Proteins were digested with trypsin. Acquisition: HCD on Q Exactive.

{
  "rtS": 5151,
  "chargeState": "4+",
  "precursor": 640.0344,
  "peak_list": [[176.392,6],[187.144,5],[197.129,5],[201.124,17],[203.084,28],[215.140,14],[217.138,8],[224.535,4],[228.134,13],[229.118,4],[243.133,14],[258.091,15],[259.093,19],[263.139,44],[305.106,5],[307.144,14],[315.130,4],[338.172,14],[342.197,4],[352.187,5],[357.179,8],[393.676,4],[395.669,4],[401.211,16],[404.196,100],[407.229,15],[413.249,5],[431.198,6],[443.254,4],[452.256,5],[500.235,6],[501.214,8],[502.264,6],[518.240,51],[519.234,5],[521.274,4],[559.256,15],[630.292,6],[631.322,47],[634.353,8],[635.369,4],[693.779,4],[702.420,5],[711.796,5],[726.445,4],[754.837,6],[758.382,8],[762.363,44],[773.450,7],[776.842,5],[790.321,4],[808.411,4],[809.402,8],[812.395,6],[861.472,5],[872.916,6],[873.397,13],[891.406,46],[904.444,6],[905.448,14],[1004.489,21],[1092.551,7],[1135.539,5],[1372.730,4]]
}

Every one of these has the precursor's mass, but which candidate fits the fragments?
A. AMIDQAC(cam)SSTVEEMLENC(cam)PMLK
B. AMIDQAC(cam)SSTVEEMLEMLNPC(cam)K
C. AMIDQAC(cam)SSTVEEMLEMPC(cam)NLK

B, which is AMIDQAC(cam)SSTVEEMLEMLNPC(cam)K. Per candidate, the matched b and y ions number 9 for A, 13 for B and 10 for C.

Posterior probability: 99%
Marked peaks: 201.124 = int(TV), 203.084 = b2, 215.140 = int(LE-CO), 228.134 = int(LN), 229.118 = int(ID), 243.133 = int(LE), 258.091 = int(PC(cam)), 259.093 = int(EE), 307.144 = y2, 315.130 = int(DQA), 357.179 = int(IDQ), 404.196 = y3, 431.198 = b4, 501.214 = y4-NH3, 518.240 = y4, 559.256 = b5, 630.292 = b6, 631.322 = y5, 762.363 = y6, 790.321 = b7, 873.397 = y7-H2O, 891.406 = y7, 1004.489 = y8, 1135.539 = y9